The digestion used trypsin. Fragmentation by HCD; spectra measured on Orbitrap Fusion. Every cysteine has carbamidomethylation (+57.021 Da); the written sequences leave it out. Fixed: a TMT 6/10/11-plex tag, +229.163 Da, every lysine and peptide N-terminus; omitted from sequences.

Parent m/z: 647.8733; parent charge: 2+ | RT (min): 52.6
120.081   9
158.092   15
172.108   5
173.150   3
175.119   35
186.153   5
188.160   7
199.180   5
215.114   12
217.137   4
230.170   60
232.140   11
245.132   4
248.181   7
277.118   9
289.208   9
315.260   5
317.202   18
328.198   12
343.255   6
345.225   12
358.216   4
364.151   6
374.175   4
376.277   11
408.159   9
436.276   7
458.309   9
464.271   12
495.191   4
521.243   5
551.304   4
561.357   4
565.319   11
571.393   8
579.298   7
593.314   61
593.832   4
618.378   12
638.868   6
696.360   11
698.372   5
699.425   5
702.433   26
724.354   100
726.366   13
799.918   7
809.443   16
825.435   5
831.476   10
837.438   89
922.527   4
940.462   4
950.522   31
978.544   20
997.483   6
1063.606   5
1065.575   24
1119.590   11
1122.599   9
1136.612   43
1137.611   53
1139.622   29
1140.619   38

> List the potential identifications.
SFEMLILGR (secure, 99%)

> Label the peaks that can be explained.
* 724.354 = b4
* 837.438 = b5
* 593.314 = b3
* 230.170 = whole tag
* 175.119 = y1
* 950.522 = b6
* 702.433 = y6
* 978.544 = y8
* 317.202 = b1
* 809.443 = a5
* 158.092 = y1-17
* 215.114 = y2-17
* 328.198 = y3-17
* 464.271 = b2
* 345.225 = y3
* 696.360 = a4
* 232.140 = y2
* 565.319 = a3
* 831.476 = y7
* 120.081 = imm(F)
* 458.309 = y4
* 289.208 = a1
* 277.118 = int(FE)
* 408.159 = int(FEM)
* 571.393 = y5
* 436.276 = a2
* 638.868 = parent-18^2
* 1063.606 = b7
* 521.243 = int(FEML)
* 374.175 = int(EML)
* 922.527 = a6
* 245.132 = int(ML)
* 358.216 = int(MLI)
* 217.137 = int(ML-28)